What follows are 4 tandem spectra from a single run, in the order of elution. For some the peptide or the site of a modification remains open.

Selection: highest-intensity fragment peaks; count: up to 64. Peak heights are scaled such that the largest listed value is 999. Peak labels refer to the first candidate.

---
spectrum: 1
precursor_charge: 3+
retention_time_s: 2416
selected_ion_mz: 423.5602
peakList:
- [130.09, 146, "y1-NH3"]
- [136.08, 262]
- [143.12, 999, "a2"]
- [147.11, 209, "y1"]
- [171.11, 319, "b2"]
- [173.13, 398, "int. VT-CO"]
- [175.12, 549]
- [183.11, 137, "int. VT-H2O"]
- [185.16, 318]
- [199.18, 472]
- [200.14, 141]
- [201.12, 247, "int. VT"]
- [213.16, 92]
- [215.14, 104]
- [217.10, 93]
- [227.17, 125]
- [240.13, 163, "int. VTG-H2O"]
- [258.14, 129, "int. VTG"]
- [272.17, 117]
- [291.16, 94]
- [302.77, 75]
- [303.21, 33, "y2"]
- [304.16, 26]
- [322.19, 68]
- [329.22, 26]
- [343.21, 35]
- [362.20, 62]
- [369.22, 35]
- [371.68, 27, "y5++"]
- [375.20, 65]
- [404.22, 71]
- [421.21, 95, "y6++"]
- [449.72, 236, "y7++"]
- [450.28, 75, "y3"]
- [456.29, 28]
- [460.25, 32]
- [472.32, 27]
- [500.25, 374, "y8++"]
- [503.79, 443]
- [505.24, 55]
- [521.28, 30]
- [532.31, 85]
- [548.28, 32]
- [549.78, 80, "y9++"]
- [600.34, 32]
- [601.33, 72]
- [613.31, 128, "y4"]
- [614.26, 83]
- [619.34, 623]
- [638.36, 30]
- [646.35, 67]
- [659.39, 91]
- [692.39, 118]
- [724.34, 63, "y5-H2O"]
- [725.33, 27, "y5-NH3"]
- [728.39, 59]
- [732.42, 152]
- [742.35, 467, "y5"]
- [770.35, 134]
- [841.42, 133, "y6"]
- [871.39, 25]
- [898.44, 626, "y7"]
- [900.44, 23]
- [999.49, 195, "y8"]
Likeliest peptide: AVVTGVEM(+31.99)FRK
Chance of being right: 90%
Mods: dioxidation on M8; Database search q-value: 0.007

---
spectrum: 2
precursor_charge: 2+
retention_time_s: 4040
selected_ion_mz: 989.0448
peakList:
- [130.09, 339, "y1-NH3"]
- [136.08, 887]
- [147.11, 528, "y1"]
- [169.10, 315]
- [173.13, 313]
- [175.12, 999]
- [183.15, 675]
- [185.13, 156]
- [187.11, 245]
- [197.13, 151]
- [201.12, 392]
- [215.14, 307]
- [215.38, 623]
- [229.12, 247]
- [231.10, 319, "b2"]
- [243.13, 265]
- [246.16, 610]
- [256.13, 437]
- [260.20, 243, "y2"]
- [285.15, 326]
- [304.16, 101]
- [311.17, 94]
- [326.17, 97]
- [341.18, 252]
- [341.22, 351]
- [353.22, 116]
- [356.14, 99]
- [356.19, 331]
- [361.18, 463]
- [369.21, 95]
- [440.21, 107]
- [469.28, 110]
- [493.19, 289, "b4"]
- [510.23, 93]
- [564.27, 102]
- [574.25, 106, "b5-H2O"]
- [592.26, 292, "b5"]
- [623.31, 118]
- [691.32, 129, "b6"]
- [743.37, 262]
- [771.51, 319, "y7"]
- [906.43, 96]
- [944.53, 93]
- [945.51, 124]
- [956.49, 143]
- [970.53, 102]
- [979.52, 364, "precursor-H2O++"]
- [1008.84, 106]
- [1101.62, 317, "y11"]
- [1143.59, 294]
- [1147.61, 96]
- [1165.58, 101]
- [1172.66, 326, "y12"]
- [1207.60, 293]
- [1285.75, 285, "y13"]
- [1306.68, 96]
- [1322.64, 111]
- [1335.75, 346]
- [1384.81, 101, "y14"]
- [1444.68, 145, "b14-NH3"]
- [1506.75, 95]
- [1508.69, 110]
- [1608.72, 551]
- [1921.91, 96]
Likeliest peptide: TEFDVVLASAGDQKVGVIK isolated at M+1
Chance of being right: 99%
Mods: none; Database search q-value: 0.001

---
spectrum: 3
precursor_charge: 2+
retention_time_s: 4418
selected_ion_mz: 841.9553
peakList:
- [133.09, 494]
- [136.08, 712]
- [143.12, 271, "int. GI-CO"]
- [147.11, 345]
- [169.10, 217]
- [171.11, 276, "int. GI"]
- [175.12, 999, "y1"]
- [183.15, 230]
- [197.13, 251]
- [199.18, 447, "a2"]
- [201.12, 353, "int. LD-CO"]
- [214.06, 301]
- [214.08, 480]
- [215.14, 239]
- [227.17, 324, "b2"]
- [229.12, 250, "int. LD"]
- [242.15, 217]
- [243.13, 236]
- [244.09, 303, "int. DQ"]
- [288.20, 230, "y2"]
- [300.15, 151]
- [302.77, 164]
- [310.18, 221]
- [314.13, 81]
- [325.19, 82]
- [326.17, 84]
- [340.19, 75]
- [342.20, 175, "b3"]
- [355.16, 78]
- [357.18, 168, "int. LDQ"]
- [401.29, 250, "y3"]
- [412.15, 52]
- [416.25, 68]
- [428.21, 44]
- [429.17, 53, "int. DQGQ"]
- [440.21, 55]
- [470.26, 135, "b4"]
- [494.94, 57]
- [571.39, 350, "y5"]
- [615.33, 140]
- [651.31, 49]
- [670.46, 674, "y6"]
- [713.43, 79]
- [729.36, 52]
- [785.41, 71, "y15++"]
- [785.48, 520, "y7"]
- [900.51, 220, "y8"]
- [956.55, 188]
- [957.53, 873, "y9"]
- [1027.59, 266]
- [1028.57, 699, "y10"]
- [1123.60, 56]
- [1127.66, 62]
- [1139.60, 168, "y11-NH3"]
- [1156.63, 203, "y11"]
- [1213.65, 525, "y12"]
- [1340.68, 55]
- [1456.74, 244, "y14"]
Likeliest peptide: LLDQGQAGDN(+0.98)VGILLR
Chance of being right: 99%
Mods: deamidation on N10; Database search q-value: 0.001

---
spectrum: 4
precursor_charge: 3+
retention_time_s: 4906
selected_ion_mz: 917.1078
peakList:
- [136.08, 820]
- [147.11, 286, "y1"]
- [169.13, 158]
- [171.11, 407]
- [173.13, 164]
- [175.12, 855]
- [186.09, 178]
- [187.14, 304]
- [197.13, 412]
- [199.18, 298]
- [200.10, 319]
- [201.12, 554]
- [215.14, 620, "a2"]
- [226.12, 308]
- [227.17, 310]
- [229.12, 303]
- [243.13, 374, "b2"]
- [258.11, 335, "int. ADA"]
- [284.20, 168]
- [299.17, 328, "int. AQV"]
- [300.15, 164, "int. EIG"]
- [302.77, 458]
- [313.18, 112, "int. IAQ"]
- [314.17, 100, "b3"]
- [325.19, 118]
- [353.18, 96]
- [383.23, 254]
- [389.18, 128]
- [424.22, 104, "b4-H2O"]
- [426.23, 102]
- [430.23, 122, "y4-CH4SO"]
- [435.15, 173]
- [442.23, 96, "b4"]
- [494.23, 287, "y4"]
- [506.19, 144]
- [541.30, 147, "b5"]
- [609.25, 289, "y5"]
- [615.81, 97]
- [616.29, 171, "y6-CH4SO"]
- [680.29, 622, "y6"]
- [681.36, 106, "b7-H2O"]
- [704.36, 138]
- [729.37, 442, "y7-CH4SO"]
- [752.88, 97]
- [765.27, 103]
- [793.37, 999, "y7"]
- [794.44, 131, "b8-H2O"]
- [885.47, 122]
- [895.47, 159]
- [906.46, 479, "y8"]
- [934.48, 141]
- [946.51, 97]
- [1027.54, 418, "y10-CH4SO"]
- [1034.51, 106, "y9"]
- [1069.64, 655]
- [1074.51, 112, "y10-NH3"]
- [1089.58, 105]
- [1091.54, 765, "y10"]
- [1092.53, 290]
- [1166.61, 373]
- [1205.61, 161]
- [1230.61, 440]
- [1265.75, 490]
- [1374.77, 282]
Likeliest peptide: EIAQVGTISAN(+0.98)SDEEIGQIIADAM(+15.99)EK
Chance of being right: 75%
Other contenders: EIAQVGTISANSDEEIGQ(+0.98)IIADAM(+15.99)EK (prob. 5%); EIAQVGTISANSDEEIGQIIADAM(+15.99)EK isolated at M+1 (prob. 5%)
Deamidation and a 13C precursor both add about 1 Da.

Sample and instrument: Protein cleavage by trypsin. The mass spectrometer was Q Exactive.